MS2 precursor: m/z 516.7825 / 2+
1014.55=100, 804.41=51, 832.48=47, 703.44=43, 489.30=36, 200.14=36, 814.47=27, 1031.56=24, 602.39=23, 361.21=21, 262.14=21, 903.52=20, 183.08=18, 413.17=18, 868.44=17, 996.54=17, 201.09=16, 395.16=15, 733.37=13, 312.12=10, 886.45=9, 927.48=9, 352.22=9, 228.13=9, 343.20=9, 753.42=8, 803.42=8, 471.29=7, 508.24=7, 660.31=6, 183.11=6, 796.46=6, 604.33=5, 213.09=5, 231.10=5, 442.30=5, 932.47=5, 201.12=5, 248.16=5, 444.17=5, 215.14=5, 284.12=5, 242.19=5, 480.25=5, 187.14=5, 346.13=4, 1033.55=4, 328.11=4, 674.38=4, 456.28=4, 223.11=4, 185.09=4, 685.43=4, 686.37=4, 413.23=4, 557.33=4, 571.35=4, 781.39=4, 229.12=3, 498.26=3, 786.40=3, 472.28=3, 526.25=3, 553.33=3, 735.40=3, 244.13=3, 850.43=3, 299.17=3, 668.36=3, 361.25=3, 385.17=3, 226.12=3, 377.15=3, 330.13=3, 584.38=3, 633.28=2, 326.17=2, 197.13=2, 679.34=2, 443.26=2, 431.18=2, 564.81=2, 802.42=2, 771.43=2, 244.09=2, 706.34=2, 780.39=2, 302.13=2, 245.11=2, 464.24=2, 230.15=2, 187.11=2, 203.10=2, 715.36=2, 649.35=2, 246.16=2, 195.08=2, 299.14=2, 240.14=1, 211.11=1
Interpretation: EAETIKVDK
Probability correct: 99%
Calculated monoisotopic mass: 1031.5499 Da
Mass error: +0.5 ppm
Explained intensity: 48%
Bond coverage: 8 of 8
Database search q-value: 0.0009
Protein: Nucleoporin NUP82 (NUP82, P40368)
Organism: Saccharomyces cerevisiae
Peak assignments: y2 +DK (262.14) | y3 +V (361.21) | y4 +K (489.30) | y5 +I (602.39) | y6 +T (703.44) | y6++ (352.22) | y7 +E (832.48) | y8 +A (903.52) | b2 +EA (201.09) | b3 +E (330.13) | b4 +T (431.18) | b7 +IKV (771.43) | b8 +D (886.45) | y2-H2O (244.13) | y2-NH3 (245.11) | y3-H2O (343.20) | y4-H2O (471.29) | y4-NH3 (472.28) | y5-H2O (584.38) | y6-H2O (685.43) | y7-H2O (814.47) | y8-H2O++ (443.26) | b2-H2O (183.08) | b3-H2O (312.12) | b4-H2O (413.17) | b5-H2O (526.25) | b7-H2O (753.42) | b8-H2O (868.44) | a3 (302.13) | int TI-CO (187.14) | int TI-H2O (197.13) | int ET-CO (203.10) | int ET-H2O (213.09) | int TI (215.14) | int ET (231.10) | int IK (242.19) | int TIKV (442.30) | int IKVD (456.28)

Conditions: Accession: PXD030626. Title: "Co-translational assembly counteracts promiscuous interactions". The sample derives from Saccharomyces cerevisiae. Enzyme used for proteolysis: trypsin. For these measurements the instrument was Orbitrap Fusion Lumos. Note that fragments of known charge are reported as if singly charged.